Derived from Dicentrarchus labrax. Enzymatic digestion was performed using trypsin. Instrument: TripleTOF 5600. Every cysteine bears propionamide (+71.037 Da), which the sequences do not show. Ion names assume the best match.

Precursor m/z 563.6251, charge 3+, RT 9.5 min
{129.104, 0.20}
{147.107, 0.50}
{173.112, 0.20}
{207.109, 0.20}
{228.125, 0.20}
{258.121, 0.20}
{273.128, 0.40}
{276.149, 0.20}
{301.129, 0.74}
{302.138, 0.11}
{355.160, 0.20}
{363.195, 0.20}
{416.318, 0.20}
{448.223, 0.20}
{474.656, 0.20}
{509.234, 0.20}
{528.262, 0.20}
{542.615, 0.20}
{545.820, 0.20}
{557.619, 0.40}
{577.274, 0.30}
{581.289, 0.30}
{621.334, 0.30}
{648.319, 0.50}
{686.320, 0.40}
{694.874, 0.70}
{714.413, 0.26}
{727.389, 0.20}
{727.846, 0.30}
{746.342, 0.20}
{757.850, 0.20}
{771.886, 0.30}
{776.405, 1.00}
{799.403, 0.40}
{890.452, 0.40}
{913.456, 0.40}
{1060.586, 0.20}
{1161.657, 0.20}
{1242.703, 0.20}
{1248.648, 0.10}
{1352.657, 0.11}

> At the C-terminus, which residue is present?
Lysine, written K.

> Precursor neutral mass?
It comes to 1687.853 Da, via (m/z − 1.00728) × 3.

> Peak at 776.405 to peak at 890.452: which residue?
The spacing comes out at 114.047. That corresponds to asparagine (N), residue mass 114.043.

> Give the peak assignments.
577.274 (y5), 648.319 (y6 +A), 776.405 (y7 +K), 890.452 (y8 +N), 694.874 (y14^2), 301.129 (b2 +HY), 528.262 (b5 +GGL), 686.320 (b7 +TG), 799.403 (b8 +L), 913.456 (b9 +N), 771.886 (b15^2), 129.104 (y1-H2O), 448.223 (b9-H2O^2), 557.619 (precursor-H2O^3)

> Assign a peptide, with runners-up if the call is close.
HYGGLTGLNKAETAEK 99%

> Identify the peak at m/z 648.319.
Ion y6 is the peak at m/z 648.319: the last 6 residues (AETAEK), charge 1+.

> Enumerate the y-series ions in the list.
y5, y6, y7, y8 and y14.

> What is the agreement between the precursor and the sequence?
Calculated m/z 563.6249 implies an error of +0.3 ppm.

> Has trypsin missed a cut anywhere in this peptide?
1 skipped, after K10.